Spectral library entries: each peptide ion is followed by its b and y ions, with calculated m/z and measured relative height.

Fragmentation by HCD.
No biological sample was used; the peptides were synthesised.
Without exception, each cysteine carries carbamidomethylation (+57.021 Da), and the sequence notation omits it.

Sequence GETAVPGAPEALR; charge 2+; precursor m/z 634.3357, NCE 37
175.12 10 y1
187.07 8 b2
288.12 11 b3
288.20 2 y2
359.16 10 b4
359.24 5 y3
405.73 5 y8^2
458.22 2 b5
585.34 8 y5
656.37 2 y6
713.39 6 y7
810.45 100 y8
909.52 4 y9
980.55 2 y10

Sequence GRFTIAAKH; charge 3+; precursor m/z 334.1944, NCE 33
156.08 100 y1
213.63 3 y4^2
214.13 27 b2
231.63 2 b4^2
284.17 8 y2
355.21 9 y3
361.20 11 b3
426.25 14 y4
462.25 42 b4
575.33 4 b5

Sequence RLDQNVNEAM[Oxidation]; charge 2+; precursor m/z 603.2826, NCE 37
166.05 100 y1
237.09 40 y2
270.19 5 b2
314.16 3 b5^2
363.70 2 b6^2
385.22 36 b3
480.18 2 y4
485.24 12 b8^2
513.28 15 b4
627.32 52 b5
726.39 27 b6
840.43 32 b7
969.47 47 b8
1040.51 13 b9

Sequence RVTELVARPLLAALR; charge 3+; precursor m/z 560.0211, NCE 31
175.12 50 y1
463.28 100 b8^2
752.47 50 b14^2
753.50 50 y7

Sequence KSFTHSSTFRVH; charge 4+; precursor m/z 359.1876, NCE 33
156.08 100 y1
216.13 2 b2
255.15 11 y2
279.66 4 y4^2
324.17 18 y8^3
330.18 11 y5^2
357.85 11 y9^3
363.20 2 b3
373.70 9 y6^2
388.19 4 b7^2
406.87 4 y10^3
411.25 10 y3
417.22 18 y7^2
435.88 4 y11^3
464.25 2 b4
485.75 22 y8^2
536.27 11 y9^2
558.31 18 y4
601.31 1 b5
609.80 2 y10^2
659.36 14 y5
746.39 14 y6
833.43 28 y7

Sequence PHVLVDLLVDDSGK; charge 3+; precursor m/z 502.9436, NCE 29
147.11 6 y1
204.13 7 y2
235.12 16 b2
291.17 17 y3
310.65 5 y6^2
331.19 8 b6^2
334.19 8 b3
367.19 2 y7^2
387.73 4 b7^2
406.19 18 y4
447.27 13 b4
521.22 54 y5
546.34 10 b5
620.29 100 y6
661.37 53 b6
733.37 28 y7
774.45 54 b7
846.46 1 y8
887.53 12 b8
961.48 1 y9

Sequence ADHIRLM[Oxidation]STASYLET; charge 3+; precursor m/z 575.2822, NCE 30
120.07 55 y1
249.11 9 y2
324.13 11 b3
427.22 4 b7^2
437.21 4 b4
470.74 3 b8^2
521.26 16 b9^2
556.78 42 b10^2
593.32 3 b5
600.30 100 b11^2
681.83 31 b12^2
738.37 18 b13^2
802.89 4 b14^2
853.43 4 b7
1041.51 1 b9
1112.55 4 b10
1199.58 12 b11
1362.65 11 b12

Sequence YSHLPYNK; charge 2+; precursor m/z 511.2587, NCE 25
147.11 10 y1
251.10 7 b2
261.16 9 y2
386.21 100 y6^2
388.16 34 b3
424.22 3 y3
429.73 31 y7^2
438.21 1 b7^2
501.25 37 b4
521.27 65 y4
598.30 2 b5
634.36 25 y5
761.36 5 b6
771.41 10 y6
858.45 4 y7
875.40 5 b7

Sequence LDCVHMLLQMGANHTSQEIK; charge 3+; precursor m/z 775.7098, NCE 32
147.11 100 y1
229.12 26 b2
260.20 94 y2
389.15 90 b3
389.24 10 y3
421.72 29 y7^2
488.22 10 b4
542.77 16 y10^2
555.78 10 b9^2
604.33 32 y5
608.29 19 y11^2
625.28 55 b5
649.81 6 b11^2
705.38 52 y6
756.32 58 b6
785.41 13 y14^2
842.44 42 y7
850.93 16 y15^2
869.40 55 b7
904.92 6 b16^2
919.46 19 y16^2
956.48 32 y8
982.48 35 b8
1027.52 13 y9
1033.47 10 b18^2
1084.54 45 y10
1110.54 23 b9
1215.58 19 y11
1298.61 6 b11

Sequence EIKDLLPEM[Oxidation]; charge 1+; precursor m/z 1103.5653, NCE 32
166.05 7 y1
243.13 3 b2
295.10 6 y2
371.23 5 b3
392.15 100 y3
486.26 26 b4
505.23 23 y4
599.34 45 b5
712.42 51 b6
861.44 2 y7
938.52 3 b8

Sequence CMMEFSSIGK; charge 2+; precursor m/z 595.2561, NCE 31
147.11 9 y1
204.13 34 y2
292.08 56 b2
317.22 17 y3
404.25 17 y4
423.12 22 b3
449.72 1 y8^2
491.28 25 y5
552.16 6 b4
638.35 40 y6
767.39 47 y7
898.43 100 y8
1029.47 15 y9

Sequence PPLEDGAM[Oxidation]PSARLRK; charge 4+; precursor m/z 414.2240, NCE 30
147.11 2 y1
276.51 2 y7^3
308.20 4 b3
365.74 3 y6^2
414.26 100 y7^2
437.24 7 b4
487.78 16 y8^2
523.30 2 y9^2
551.81 2 y10^2
552.27 5 b5
609.29 9 b6
680.33 13 b7

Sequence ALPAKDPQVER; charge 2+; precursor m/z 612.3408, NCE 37
175.12 9 y1
185.13 4 b2
282.18 2 b3
304.16 1 y2
314.67 3 y5^2
403.23 1 y3
436.24 8 y7^2
471.75 5 y8^2
520.28 23 y9^2
531.29 1 y4
628.34 100 y5
743.37 17 y6
871.46 13 y7
942.50 13 y8
1039.55 15 y9